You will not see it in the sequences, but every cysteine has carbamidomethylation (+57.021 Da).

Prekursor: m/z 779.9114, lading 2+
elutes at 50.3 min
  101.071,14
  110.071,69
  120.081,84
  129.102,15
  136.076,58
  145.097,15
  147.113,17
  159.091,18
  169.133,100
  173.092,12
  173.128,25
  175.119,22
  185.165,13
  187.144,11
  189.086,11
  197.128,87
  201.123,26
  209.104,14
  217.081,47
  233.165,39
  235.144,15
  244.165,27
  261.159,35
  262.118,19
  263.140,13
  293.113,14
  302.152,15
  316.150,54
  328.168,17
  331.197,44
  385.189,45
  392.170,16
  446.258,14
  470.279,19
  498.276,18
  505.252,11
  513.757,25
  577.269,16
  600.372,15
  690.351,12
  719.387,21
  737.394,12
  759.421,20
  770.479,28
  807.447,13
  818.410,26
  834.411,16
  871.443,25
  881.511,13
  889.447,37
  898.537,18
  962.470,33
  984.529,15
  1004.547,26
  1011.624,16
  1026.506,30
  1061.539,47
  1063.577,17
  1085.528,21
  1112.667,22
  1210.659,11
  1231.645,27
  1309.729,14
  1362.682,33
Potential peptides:
1) PVMGIVQDTLLGCR (99%)
Mods: only the fixed ones
Elemental formula: C66H115N19O20S2
Theoretical neutral mass: 1557.8007 Da
Matched intensity: 32%
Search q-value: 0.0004
Order taken from the database: P1-V2, T9-L10, G12-C13
Explained peaks: a2 at 169.133; b2 at 197.128; y9 at 1061.539; b4 at 385.189; y8 at 962.470; y12 at 1362.682; y11 at 1231.645; y1 at 175.119; y6 at 719.387; a5 at 470.279; b5 at 498.276; b3 at 328.168; y3 at 392.170; y7 at 834.411; int MGI at 302.152; immonium Q at 101.071; y4 at 505.252

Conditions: Taxonomy: Arabidopsis thaliana. Experimental condition: material: anthers; time: flower stage 12-15; genotype: QQS overexpression (35S:QQS-GFP); extract: anti-GFP immunoprecipitation. Protease: trypsin. How were the spectra acquired? On LTQ, using HCD.